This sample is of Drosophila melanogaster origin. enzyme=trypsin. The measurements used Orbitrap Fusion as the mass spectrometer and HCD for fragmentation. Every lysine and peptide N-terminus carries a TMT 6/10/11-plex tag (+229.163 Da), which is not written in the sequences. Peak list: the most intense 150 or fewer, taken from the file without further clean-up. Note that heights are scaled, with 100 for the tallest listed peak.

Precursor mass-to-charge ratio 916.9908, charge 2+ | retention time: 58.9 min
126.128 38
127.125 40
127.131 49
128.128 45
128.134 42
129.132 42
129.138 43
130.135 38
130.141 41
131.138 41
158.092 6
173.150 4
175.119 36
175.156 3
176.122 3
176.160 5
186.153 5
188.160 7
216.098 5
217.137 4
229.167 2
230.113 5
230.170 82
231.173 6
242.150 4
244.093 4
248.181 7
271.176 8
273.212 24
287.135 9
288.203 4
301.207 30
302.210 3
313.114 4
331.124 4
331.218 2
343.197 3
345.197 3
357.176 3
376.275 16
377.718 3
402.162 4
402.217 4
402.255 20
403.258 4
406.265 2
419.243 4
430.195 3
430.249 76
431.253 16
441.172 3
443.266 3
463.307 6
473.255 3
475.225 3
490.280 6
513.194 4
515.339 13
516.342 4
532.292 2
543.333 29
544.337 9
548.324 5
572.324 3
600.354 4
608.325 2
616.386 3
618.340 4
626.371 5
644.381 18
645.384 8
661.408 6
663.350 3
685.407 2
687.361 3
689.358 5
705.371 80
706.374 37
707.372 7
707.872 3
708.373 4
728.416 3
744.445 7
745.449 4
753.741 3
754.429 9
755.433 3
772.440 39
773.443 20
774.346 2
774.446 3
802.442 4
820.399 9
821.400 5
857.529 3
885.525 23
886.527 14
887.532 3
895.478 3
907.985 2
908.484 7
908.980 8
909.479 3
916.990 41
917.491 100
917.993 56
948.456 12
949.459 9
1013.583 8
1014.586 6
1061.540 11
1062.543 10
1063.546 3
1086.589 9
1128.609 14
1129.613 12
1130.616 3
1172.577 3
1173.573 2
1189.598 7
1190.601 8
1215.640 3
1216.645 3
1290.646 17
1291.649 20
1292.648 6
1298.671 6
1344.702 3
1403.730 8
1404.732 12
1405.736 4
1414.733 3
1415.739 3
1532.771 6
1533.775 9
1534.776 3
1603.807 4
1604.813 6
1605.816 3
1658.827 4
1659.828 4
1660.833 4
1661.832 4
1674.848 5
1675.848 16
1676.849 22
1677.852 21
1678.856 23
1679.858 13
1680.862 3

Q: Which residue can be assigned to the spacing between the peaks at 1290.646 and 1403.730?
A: The gap comes to 113.084. The residue that fits is leucine or isoleucine (L/I), residue mass 113.084.

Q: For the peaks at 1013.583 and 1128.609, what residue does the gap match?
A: The gap is 115.026, which matches aspartate (D), residue mass 115.027.

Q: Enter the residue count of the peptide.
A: It contains 14 residues.

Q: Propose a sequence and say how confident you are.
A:
- AEITQIQDSQAMIR	almost certain, 99%

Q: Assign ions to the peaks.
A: 175.119 y1 | 288.203 y2 | 419.243 y3 | 490.280 y4 | 618.340 y5 | 705.371 y6 | 820.399 y7 | 948.456 y8 | 1061.540 y9 | 1189.598 y10 | 1290.646 y11 | 1403.730 y12 | 1532.771 y13 | 301.207 b1 | 430.249 b2 | 543.333 b3 | 644.381 b4 | 772.440 b5 | 885.525 b6 | 1013.583 b7 | 1128.609 b8 | 1215.640 b9 | 1414.733 b11 | 158.092 y1-NH3 | 271.176 y2-NH3 | 402.217 y3-NH3 | 473.255 y4-NH3 | 687.361 y6-H2O | 1172.577 y10-NH3 | 626.371 b4-H2O | 754.429 b5-H2O | 273.212 a1 | 402.255 a2 | 515.339 a3 | 616.386 a4 | 744.445 a5 | 857.529 a6 | 907.985 precursor-H2O(2+) | 908.484 precursor-NH3(2+) | 916.990 precursor(2+) | 216.098 internal-SQ | 230.113 internal-TQ | 242.150 internal-QI | 244.093 internal-QD | 287.135 internal-SQA | 313.114 internal-QDS-H2O | 331.124 internal-QDS | 343.197 internal-ITQ | 357.176 internal-IQD | 402.162 internal-DSQA | 230.170 intact tag | 126.128 tag reporter | 127.125 tag reporter | 127.131 tag reporter | 128.128 tag reporter | 128.134 tag reporter | 129.132 tag reporter | 129.138 tag reporter | 130.135 tag reporter | 130.141 tag reporter | 131.138 tag reporter | 176.122 y1 13C | 231.173 intact tag 13C | 302.210 b1 13C | 403.258 a2 13C | 431.253 b2 13C | 516.342 a3 13C | 544.337 b3 13C | 645.384 b4 13C | 706.374 y6 13C | 707.372 y6 13C2 | 708.373 y6 13C3 | 745.449 a5 13C | 755.433 b5-H2O 13C | 773.443 b5 13C | 774.446 b5 13C2 | 821.400 y7 13C | 886.527 b6 13C | 887.532 b6 13C2 | 908.980 precursor-NH3(2+) 13C | 909.479 precursor-NH3(2+) 13C2 | 949.459 y8 13C | 1014.586 b7 13C | 1062.543 y9 13C | 1063.546 y9 13C2 | 1129.613 b8 13C | 1130.616 b8 13C2 | 1173.573 y10-NH3 13C | 1190.601 y10 13C | 1216.645 b9 13C | 1291.649 y11 13C | 1292.648 y11 13C2 | 1404.732 y12 13C | 1405.736 y12 13C2 | 1415.739 b11 13C | 1533.775 y13 13C | 1534.776 y13 13C2

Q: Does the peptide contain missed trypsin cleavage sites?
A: It has none.